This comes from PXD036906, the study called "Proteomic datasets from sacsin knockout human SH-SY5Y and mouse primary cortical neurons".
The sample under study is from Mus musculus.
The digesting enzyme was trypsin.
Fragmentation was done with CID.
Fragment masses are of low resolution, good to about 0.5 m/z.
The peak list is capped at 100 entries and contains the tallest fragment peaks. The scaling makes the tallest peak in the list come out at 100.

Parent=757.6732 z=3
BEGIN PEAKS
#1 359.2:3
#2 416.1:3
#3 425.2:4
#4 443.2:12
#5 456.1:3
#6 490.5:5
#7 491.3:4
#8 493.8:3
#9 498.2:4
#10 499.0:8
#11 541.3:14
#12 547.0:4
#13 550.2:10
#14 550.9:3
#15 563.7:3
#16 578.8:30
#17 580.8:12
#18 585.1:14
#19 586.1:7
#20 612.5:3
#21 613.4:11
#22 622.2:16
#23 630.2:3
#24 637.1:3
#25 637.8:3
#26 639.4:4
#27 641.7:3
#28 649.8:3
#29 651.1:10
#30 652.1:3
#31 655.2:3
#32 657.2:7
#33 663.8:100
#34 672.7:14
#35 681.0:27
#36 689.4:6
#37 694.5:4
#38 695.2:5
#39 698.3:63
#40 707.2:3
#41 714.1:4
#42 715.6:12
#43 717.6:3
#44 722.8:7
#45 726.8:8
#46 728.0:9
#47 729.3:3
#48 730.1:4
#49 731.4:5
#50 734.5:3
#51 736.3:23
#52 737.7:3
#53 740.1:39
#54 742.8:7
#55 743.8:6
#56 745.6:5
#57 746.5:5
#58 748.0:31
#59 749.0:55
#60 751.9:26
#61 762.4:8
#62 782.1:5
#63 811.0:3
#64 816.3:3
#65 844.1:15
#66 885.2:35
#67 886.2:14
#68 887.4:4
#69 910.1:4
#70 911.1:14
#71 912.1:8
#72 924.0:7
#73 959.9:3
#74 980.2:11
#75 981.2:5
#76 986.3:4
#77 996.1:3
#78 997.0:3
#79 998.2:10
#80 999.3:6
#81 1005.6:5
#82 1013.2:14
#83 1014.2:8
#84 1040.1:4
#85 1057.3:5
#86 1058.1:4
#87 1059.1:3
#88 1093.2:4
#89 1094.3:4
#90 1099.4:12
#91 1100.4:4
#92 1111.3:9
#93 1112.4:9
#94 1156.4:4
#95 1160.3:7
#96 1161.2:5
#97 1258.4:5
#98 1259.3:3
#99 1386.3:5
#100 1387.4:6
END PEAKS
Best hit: [TMT6plex]-EYEMESLFQHYC[Carbamidomethyl]YSR
Assignment confidence: 99%
Formula: C98[13C]4H144N23[15N]O31S2; Monoisotopic mass: 2269.9975 Da; Mass error: +0.1 ppm; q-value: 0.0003; Source protein: Xaa-Pro dipeptidase (Pepd, Q11136); Taxon: Mus musculus
Peaks accounted for: 359.2 (b1), 443.2 (y6(2+)), 580.8 (y8(2+)), 585.1 (y4), 586.1 (y4 iso1), 637.1 (y9(2+)), 651.1 (b3), 652.1 (b3 iso1), 681.0 (y10(2+)), 730.1 (y5-H2O), 736.3 (y11-H2O(2+)), 748.0 (y5), 782.1 (b4), 844.1 (b11(2+)), 885.2 (y6), 886.2 (y6 iso1), 911.1 (b5), 912.1 (b5 iso1), 980.2 (b6-H2O), 981.2 (b6-H2O iso1), 998.2 (b6), 999.3 (b6 iso1), 1013.2 (y7), 1014.2 (y7 iso1), 1111.3 (b7), 1160.3 (y8), 1161.2 (y8 iso1), 1258.4 (b8), 1259.3 (b8 iso1)